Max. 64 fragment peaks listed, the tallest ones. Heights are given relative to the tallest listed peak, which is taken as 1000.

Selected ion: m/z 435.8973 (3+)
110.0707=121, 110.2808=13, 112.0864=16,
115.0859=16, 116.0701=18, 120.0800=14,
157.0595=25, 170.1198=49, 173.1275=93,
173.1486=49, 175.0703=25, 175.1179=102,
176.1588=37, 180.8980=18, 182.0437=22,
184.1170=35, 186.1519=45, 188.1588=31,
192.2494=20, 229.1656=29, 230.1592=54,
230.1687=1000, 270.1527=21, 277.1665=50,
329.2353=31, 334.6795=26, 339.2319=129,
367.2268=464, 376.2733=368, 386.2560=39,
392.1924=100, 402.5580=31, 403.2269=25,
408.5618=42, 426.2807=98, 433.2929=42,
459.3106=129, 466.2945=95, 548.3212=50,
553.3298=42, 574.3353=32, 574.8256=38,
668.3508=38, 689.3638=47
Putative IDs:
1) (tmt)-HVSDDM(ox)K(tmt) (prob. 99%)
Mass error: -7.6 ppm | Cleavages seen: 6 of 6 | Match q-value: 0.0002 | Observed mass: 1304.670 Da
Peak identities:
110.0707=121 = immonium H, 110.2808=13 = ?, 112.0864=16 = ?,
115.0859=16 = ?, 116.0701=18 = ?, 120.0800=14 = ?,
157.0595=25 = ?, 170.1198=49 = ?, 173.1275=93 = ?,
173.1486=49 = ?, 175.0703=25 = ?, 175.1179=102 = ?,
176.1588=37 = ?, 180.8980=18 = ?, 182.0437=22 = ?,
184.1170=35 = b1++, 186.1519=45 = ?, 188.1588=31 = ?,
192.2494=20 = ?, 229.1656=29 = ?, 230.1592=54 = ?,
230.1687=1000 = tag ion, 270.1527=21 = ?, 277.1665=50 = b3++,
329.2353=31 = ?, 334.6795=26 = b4++, 339.2319=129 = a1+,
367.2268=464 = b1+, 376.2733=368 = y1+, 386.2560=39 = ?,
392.1924=100 = b5++, 402.5580=31 = ?, 403.2269=25 = ?,
408.5618=42 = ?, 426.2807=98 = ?, 433.2929=42 = ?,
459.3106=129 = y2-CH4SO+, 466.2945=95 = b2+, 548.3212=50 = ?,
553.3298=42 = b3+, 574.3353=32 = y3-CH4SO+, 574.8256=38 = ?,
668.3508=38 = b4+, 689.3638=47 = y4-CH4SO+

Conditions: The study's record names Mus musculus and Rattus norvegicus. Cleavage enzyme: trypsin. Acquisition instrument: Q Exactive HF.